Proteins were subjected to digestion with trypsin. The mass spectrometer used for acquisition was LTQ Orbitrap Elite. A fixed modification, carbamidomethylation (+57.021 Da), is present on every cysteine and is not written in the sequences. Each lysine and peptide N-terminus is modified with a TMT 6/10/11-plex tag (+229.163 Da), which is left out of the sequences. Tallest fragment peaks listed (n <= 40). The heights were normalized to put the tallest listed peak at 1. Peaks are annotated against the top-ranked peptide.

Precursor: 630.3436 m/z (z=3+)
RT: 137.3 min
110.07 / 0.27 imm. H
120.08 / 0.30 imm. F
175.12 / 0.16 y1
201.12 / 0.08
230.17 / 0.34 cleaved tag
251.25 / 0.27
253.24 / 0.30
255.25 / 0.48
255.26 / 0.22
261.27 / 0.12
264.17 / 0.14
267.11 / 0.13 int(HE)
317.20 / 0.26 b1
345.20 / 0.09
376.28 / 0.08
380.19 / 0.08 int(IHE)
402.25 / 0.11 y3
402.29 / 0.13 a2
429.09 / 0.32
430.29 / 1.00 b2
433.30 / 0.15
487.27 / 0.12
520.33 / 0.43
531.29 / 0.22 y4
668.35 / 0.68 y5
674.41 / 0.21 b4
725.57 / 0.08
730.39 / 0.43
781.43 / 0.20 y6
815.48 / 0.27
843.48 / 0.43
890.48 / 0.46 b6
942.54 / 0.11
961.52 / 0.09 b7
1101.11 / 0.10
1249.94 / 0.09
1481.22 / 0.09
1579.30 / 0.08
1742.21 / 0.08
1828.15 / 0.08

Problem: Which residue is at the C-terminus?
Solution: Arginine [R].

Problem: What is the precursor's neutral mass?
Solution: 1888.009 Da, where the mass equals 3 times (m/z − 1.00728).

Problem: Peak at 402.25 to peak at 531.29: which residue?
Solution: The gap comes to 129.04. The residue that fits is glutamate (E), residue mass 129.04.

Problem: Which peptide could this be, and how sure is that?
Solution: SLPFTDAFIHEVQR (firm, 99%)
Probably mixed in: EQVSGLVENALSGK (3+), giving 376.28 -> y1 | 433.30 -> y2 | 487.27 -> b2 | 520.33 -> y3 | 730.39 -> b5 | 843.48 -> b6 | 942.54 -> b7